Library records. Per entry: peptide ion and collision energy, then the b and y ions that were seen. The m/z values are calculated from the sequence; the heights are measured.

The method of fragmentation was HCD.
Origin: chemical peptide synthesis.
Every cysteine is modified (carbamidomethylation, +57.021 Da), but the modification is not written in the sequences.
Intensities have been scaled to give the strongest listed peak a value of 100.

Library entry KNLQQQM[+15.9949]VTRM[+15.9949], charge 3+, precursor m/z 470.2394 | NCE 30
m/z = 522.27 | intensity = 100 | annotation = y4; m/z = 423.20 | intensity = 98 | annotation = y3;
m/z = 669.31 | intensity = 77 | annotation = y5; m/z = 484.29 | intensity = 58 | annotation = b4;
m/z = 356.23 | intensity = 43 | annotation = b3; m/z = 612.35 | intensity = 42 | annotation = b5;
m/z = 306.68 | intensity = 29 | annotation = b5(2+); m/z = 797.36 | intensity = 27 | annotation = y6;
m/z = 242.65 | intensity = 24 | annotation = b4(2+); m/z = 640.81 | intensity = 24 | annotation = y10(2+);
m/z = 740.40 | intensity = 22 | annotation = b6; m/z = 243.15 | intensity = 18 | annotation = b2;
m/z = 370.71 | intensity = 18 | annotation = b6(2+); m/z = 444.22 | intensity = 14 | annotation = b7(2+);
m/z = 622.33 | intensity = 9 | annotation = b10(2+)

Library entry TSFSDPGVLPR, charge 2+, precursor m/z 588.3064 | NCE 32
m/z = 638.40 | intensity = 100 | annotation = y6; m/z = 840.46 | intensity = 18 | annotation = y8;
m/z = 987.53 | intensity = 13 | annotation = y9; m/z = 189.09 | intensity = 12 | annotation = b2;
m/z = 319.70 | intensity = 9 | annotation = y6(2+); m/z = 753.43 | intensity = 9 | annotation = y7;
m/z = 385.26 | intensity = 8 | annotation = y3; m/z = 272.17 | intensity = 7 | annotation = y2;
m/z = 541.35 | intensity = 5 | annotation = y5; m/z = 538.21 | intensity = 3 | annotation = b5;
m/z = 175.12 | intensity = 2 | annotation = y1; m/z = 336.16 | intensity = 2 | annotation = b3;
m/z = 377.22 | intensity = 2 | annotation = y7(2+); m/z = 484.32 | intensity = 2 | annotation = y4;
m/z = 423.19 | intensity = 1 | annotation = b4; m/z = 791.36 | intensity = 1 | annotation = b8;
m/z = 1074.56 | intensity = 1 | annotation = y10

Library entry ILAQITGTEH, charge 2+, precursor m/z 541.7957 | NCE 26
m/z = 856.42 | intensity = 100 | annotation = y8; m/z = 227.18 | intensity = 87 | annotation = b2;
m/z = 544.24 | intensity = 57 | annotation = y5; m/z = 657.32 | intensity = 44 | annotation = y6;
m/z = 426.27 | intensity = 23 | annotation = b4; m/z = 443.19 | intensity = 22 | annotation = y4;
m/z = 785.38 | intensity = 19 | annotation = y7; m/z = 298.21 | intensity = 18 | annotation = b3;
m/z = 428.71 | intensity = 15 | annotation = y8(2+); m/z = 156.08 | intensity = 12 | annotation = y1;
m/z = 969.50 | intensity = 12 | annotation = y9; m/z = 485.25 | intensity = 10 | annotation = y9(2+);
m/z = 539.36 | intensity = 8 | annotation = b5; m/z = 393.19 | intensity = 7 | annotation = y7(2+);
m/z = 285.12 | intensity = 4 | annotation = y2; m/z = 386.17 | intensity = 4 | annotation = y3;
m/z = 640.40 | intensity = 2 | annotation = b6

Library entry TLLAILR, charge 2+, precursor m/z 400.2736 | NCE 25
m/z = 585.41 | intensity = 100 | annotation = y5; m/z = 472.32 | intensity = 37 | annotation = y4;
m/z = 215.14 | intensity = 35 | annotation = b2; m/z = 401.29 | intensity = 10 | annotation = y3;
m/z = 328.22 | intensity = 4 | annotation = b3; m/z = 175.12 | intensity = 3 | annotation = y1;
m/z = 288.20 | intensity = 3 | annotation = y2; m/z = 293.21 | intensity = 3 | annotation = y5(2+);
m/z = 698.49 | intensity = 2 | annotation = y6

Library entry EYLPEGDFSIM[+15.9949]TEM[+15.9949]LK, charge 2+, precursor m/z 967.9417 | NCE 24
m/z = 765.35 | intensity = 100 | annotation = y13(2+); m/z = 1529.69 | intensity = 20 | annotation = y13;
m/z = 821.89 | intensity = 18 | annotation = y14(2+); m/z = 293.11 | intensity = 16 | annotation = b2;
m/z = 1303.59 | intensity = 6 | annotation = y11; m/z = 406.20 | intensity = 5 | annotation = b3;
m/z = 984.47 | intensity = 5 | annotation = y8; m/z = 784.36 | intensity = 4 | annotation = y6;
m/z = 1131.54 | intensity = 4 | annotation = y9; m/z = 637.32 | intensity = 2 | annotation = y5;
m/z = 897.44 | intensity = 2 | annotation = y7; m/z = 1246.57 | intensity = 2 | annotation = y10;
m/z = 1432.63 | intensity = 2 | annotation = y12; m/z = 536.27 | intensity = 1 | annotation = y4

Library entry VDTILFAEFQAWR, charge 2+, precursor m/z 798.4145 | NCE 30
m/z = 1054.51 | intensity = 100 | annotation = y8; m/z = 907.44 | intensity = 62 | annotation = y7;
m/z = 1167.59 | intensity = 62 | annotation = y9; m/z = 316.15 | intensity = 34 | annotation = b3;
m/z = 836.40 | intensity = 29 | annotation = y6; m/z = 707.36 | intensity = 20 | annotation = y5;
m/z = 429.23 | intensity = 13 | annotation = b4; m/z = 215.10 | intensity = 11 | annotation = b2;
m/z = 175.12 | intensity = 9 | annotation = y1; m/z = 361.20 | intensity = 9 | annotation = y2;
m/z = 432.24 | intensity = 9 | annotation = y3; m/z = 560.29 | intensity = 9 | annotation = y4;
m/z = 542.32 | intensity = 5 | annotation = b5; m/z = 1280.68 | intensity = 5 | annotation = y10;
m/z = 689.39 | intensity = 3 | annotation = b6; m/z = 1381.73 | intensity = 3 | annotation = y11

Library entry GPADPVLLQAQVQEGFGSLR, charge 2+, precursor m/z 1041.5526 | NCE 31
m/z = 1319.67 | intensity = 100 | annotation = y12; m/z = 1432.75 | intensity = 92 | annotation = y13;
m/z = 1191.61 | intensity = 89 | annotation = y11; m/z = 341.15 | intensity = 69 | annotation = b4;
m/z = 1545.84 | intensity = 57 | annotation = y14; m/z = 1120.57 | intensity = 51 | annotation = y10;
m/z = 893.45 | intensity = 37 | annotation = y8; m/z = 650.35 | intensity = 35 | annotation = b7;
m/z = 992.52 | intensity = 35 | annotation = y9; m/z = 636.35 | intensity = 34 | annotation = y6;
m/z = 1741.96 | intensity = 34 | annotation = y16; m/z = 537.27 | intensity = 30 | annotation = b6;
m/z = 763.43 | intensity = 22 | annotation = b8; m/z = 765.39 | intensity = 20 | annotation = y7;
m/z = 871.48 | intensity = 16 | annotation = y16(2+); m/z = 155.08 | intensity = 15 | annotation = b2;
m/z = 226.12 | intensity = 15 | annotation = b3; m/z = 432.26 | intensity = 14 | annotation = y4;
m/z = 1644.91 | intensity = 11 | annotation = y15; m/z = 175.12 | intensity = 10 | annotation = y1;
m/z = 891.49 | intensity = 8 | annotation = b9; m/z = 438.20 | intensity = 7 | annotation = b5;
m/z = 579.32 | intensity = 6 | annotation = y5; m/z = 375.24 | intensity = 5 | annotation = y3;
m/z = 962.53 | intensity = 5 | annotation = b10; m/z = 288.20 | intensity = 4 | annotation = y2;
m/z = 1090.59 | intensity = 3 | annotation = b11; m/z = 1928.02 | intensity = 3 | annotation = y18;
m/z = 1189.66 | intensity = 2 | annotation = b12; m/z = 1856.99 | intensity = 2 | annotation = y17;
m/z = 773.42 | intensity = 1 | annotation = y14(2+)

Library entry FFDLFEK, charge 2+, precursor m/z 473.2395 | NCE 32
m/z = 651.33 | intensity = 100 | annotation = y5; m/z = 798.40 | intensity = 68 | annotation = y6;
m/z = 423.22 | intensity = 35 | annotation = y3; m/z = 276.16 | intensity = 33 | annotation = y2;
m/z = 536.31 | intensity = 30 | annotation = y4; m/z = 147.11 | intensity = 15 | annotation = y1;
m/z = 410.17 | intensity = 11 | annotation = b3; m/z = 295.14 | intensity = 9 | annotation = b2